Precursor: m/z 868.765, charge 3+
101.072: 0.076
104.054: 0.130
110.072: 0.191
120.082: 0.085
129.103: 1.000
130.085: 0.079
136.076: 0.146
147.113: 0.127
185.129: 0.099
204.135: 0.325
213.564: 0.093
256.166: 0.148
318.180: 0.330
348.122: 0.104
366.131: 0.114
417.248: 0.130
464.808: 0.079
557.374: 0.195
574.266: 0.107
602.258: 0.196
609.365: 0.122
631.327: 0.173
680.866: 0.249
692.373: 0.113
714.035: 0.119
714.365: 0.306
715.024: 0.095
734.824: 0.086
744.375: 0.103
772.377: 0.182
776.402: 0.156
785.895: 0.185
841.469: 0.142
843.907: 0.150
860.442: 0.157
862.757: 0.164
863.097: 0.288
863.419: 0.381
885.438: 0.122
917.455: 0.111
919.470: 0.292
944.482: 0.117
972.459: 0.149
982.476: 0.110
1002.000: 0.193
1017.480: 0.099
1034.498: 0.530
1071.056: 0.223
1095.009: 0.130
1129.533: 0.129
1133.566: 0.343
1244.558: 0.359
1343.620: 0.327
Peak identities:
- y1, 147.113
- y2, 204.135
- y3, 318.180
- y4, 417.248
- y9, 919.470
- y10, 1034.498
- y11, 1133.566
- y12(2+), 631.327
- y13(2+), 680.866
- b3, 366.131
- b5, 602.258
- b10, 1129.533
- b11, 1244.558
- b12, 1343.620
- b14(2+), 785.895
- b18(2+), 972.459
- y1-H2O, 129.103
- y1-NH3, 130.085
- y10-NH3, 1017.480
- b3-H2O, 348.122
- a5, 574.266
- precursor-H2O(3+), 862.757
- precursor-NH3(3+), 863.097
- imm. M, 104.054
- imm. H, 110.072
- imm. Y, 136.076
Peptide: YDSVHGILEDDVKVDGSNMIVNGK
Match confidence: confident
Mods: none
Elemental formula: C111H178N30O40S
Calculated monoisotopic mass: 2603.2537 Da
Matched intensity: 62%
Bond coverage: 13 of 23
Observed mass: 2603.273 Da
Order taken from the database: Y1-S3, V4-H5, G6-D10, G16-N18, M19-I20

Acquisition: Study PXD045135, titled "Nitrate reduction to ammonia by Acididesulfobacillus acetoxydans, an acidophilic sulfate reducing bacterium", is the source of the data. In terms of species, the sample is from Acididesulfobacillus acetoxydans. The sample: strain: DSM 29876; material: cells; medium: anoxic basal medium with glycerol and yeast extract; time: mid-exponential phase; treatment: nitrate as electron acceptor (20 mM nitrate). The enzyme used for digestion was trypsin. Recorded with HCD fragmentation (instrument: Orbitrap Exploris 480).